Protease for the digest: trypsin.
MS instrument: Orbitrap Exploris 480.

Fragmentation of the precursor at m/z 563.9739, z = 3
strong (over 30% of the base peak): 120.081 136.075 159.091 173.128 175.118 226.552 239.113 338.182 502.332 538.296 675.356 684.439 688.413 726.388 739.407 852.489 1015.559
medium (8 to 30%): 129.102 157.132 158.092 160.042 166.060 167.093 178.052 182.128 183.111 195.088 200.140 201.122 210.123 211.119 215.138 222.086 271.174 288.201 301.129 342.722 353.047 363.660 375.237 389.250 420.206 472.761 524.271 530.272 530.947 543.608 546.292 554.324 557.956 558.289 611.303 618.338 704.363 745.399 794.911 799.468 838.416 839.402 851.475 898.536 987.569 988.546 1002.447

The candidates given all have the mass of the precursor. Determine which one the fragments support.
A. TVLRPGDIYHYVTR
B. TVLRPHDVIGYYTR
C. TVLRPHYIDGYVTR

It's A: TVLRPGDIYHYVTR.

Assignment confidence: confident, 99%
Fragment matches: y1+ +R at 175.118, y3+ +VT at 375.237, y4+ +Y at 538.296, y5+ +H at 675.356, y5++ at 338.182, y6+ +Y at 838.416, y12++ at 745.399, b2+ +TV at 201.122, b7+ at 739.407, b8+ +I at 852.489, b9+ +Y at 1015.559, y1-NH3+ at 158.092, b2-H2O+ at 183.111, a2+ at 173.128, int. YH at 301.129, imm Y at 136.075
Likely co-fragmented peptide: THTDRDIYWITIR (3+, m/z 563.96): b2+ at 239.113, y2+ at 288.201, y3+ at 389.250, y4+ at 502.332, y5+ at 688.413, b7+ at 839.402, y6+ at 851.475